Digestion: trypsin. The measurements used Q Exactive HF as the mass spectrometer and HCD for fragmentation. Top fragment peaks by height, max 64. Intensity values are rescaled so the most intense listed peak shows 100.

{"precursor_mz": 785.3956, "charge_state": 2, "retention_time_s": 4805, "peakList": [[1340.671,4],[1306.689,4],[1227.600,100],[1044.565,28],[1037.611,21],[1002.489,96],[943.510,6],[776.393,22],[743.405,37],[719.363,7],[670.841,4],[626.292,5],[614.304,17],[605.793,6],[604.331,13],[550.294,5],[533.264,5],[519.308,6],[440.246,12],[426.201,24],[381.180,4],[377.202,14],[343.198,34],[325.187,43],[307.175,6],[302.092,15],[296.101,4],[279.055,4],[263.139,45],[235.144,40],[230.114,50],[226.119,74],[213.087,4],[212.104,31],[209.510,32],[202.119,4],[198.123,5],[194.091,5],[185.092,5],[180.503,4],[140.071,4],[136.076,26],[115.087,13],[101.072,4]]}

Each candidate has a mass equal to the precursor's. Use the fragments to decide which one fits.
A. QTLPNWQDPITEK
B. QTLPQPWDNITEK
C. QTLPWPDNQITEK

Option B. Counting the matched b and y ions gives 8 for A, 11 for B and 8 for C.

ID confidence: confident, 99%
Peak labels:
y3 377.20
y5 604.33
y6 719.36
y8 1002.49
y10 1227.60
y10²⁺ 614.30
y11 1340.67
y11²⁺ 670.84
b2 230.11
b3 343.20
b4 440.25
y10-NH3²⁺ 605.79
b2-H2O 212.10
b2-NH3 213.09
b3-H2O 325.19
b5-H2O 550.29
a1 101.07
a2 202.12
prec-H2O²⁺ 776.39
internal PQ-CO 198.12
internal PQ 226.12
internal PWDNI 626.29